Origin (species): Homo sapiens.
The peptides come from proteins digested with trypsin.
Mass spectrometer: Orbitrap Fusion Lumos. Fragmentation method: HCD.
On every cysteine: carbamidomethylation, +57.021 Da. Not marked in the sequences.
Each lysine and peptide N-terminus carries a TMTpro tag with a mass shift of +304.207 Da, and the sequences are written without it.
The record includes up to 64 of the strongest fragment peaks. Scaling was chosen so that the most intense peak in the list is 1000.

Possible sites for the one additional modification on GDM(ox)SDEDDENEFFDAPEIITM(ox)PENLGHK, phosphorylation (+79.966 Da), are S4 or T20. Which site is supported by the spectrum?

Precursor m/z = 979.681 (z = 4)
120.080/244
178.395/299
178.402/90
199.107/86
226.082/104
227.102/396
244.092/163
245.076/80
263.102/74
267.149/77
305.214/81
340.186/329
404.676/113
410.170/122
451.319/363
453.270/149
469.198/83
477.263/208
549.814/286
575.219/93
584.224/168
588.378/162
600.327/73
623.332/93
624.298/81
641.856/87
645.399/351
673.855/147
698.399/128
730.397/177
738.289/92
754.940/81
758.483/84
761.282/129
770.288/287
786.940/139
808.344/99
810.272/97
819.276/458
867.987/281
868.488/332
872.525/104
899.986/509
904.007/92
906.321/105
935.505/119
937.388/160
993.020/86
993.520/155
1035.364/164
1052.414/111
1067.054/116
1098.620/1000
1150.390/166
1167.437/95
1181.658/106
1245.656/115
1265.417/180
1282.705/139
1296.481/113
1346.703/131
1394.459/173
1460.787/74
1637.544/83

The peptide is GDM(ox)S(ph)DEDDENEFFDAPEIITM(ox)PENLGHK, with the modification on S4. With the modification on S4 there is a fit to y10(2+) at 730.397, y13(2+) at 899.986 and b8 at 1265.417; with it on T20 there is not.

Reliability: 0.99
Ions assigned: 120.080 imm. F, 199.107 int(PE-28), 226.082 int(EN-18), 227.102 int(PE), 244.092 int(EN), 245.076 int(DE), 263.102 int(FD), 305.214 tag ion, 340.186 int(PEI), 410.170 int(FFD), 451.319 y1, 453.270 int(PEII), 477.263 b2, 549.814 y7(2+), 588.378 y2, 600.327 y13(3+), 623.332 y8(2+), 624.298 b3, 641.856 y9-64(2+), 645.399 y3, 673.855 y9(2+), 698.399 y10-64(2+), 730.397 y10(2+), 754.940 y11-64(2+), 758.483 y4, 786.940 y11(2+), 808.344 b5-98, 867.987 y13-64(2+), 868.488 y13-64(2+) isotope, 872.525 y5, 899.986 y13(2+), 906.321 b5, 935.505 y14(2+), 937.388 b6-98, 993.020 y15(2+), 993.520 y15(2+) isotope, 1035.364 b6, 1052.414 b7-98, 1098.620 y7, 1150.390 b7, 1167.437 b8-98, 1181.658 y8-64, 1245.656 y8, 1265.417 b8, 1282.705 y9-64, 1296.481 b9-98, 1346.703 y9, 1394.459 b9, 1637.544 b11